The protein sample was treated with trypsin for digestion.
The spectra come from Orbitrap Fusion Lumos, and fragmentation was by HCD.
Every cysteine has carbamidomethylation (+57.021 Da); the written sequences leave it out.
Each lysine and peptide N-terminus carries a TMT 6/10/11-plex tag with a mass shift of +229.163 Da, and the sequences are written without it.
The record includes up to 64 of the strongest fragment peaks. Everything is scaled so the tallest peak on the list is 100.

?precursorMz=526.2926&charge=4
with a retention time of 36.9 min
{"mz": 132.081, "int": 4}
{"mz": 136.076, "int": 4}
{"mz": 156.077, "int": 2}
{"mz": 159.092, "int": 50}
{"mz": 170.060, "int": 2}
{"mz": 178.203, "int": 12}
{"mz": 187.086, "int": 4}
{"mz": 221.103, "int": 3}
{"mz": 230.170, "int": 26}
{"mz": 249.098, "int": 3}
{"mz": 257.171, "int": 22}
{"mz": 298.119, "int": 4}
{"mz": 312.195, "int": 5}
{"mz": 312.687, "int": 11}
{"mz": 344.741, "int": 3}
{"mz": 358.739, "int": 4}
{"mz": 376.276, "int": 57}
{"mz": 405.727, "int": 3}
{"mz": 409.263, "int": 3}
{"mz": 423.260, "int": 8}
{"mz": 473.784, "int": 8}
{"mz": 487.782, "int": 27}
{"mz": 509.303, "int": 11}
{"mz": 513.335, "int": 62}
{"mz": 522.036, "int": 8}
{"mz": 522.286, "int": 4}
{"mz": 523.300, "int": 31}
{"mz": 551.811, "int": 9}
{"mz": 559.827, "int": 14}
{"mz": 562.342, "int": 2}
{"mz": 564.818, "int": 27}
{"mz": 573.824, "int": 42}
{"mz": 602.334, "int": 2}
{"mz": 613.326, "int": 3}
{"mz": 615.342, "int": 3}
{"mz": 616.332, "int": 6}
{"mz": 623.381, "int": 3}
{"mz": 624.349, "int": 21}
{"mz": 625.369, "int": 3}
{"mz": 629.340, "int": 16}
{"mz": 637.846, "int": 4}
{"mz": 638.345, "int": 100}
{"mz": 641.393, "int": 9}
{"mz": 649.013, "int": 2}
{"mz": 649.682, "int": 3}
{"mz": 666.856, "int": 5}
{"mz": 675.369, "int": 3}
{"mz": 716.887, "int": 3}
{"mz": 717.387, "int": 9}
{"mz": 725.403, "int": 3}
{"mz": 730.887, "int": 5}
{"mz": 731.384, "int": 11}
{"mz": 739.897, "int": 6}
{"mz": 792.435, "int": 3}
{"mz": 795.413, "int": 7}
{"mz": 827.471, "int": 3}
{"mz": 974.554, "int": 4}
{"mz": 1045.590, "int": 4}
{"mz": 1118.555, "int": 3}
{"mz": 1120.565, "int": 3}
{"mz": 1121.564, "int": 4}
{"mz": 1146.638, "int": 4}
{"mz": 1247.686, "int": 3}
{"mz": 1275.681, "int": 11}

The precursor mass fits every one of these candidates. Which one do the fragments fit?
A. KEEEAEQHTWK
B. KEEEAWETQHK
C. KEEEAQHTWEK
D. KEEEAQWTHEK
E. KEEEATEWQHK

Answer: E
b and y ions that find a matching peak: 7 for A, 13 for B, 8 for C, 8 for D and 17 for E.

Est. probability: 0.99
Peak labels: 159.092 is immonium W | 230.170 is cleaved tag | 257.171 is y2++ | 312.687 is y3-NH3++ | 358.739 is b2++ | 376.276 is y1 | 405.727 is y4-NH3++ | 423.260 is b3++ | 487.782 is b4++ | 513.335 is y2 | 522.036 is parent-NH3++++ | 522.286 is parent-NH3++++ isotope | 523.300 is b5++ | 564.818 is b6-H2O++ | 573.824 is b6++ | 623.381 is y3-H2O | 629.340 is b7-H2O++ | 638.345 is b7++ | 641.393 is y3 | 731.384 is b8++ | 795.413 is b9++ | 827.471 is y4 | 974.554 is b4 | 1045.590 is b5 | 1146.638 is b6 | 1247.686 is a7 | 1275.681 is b7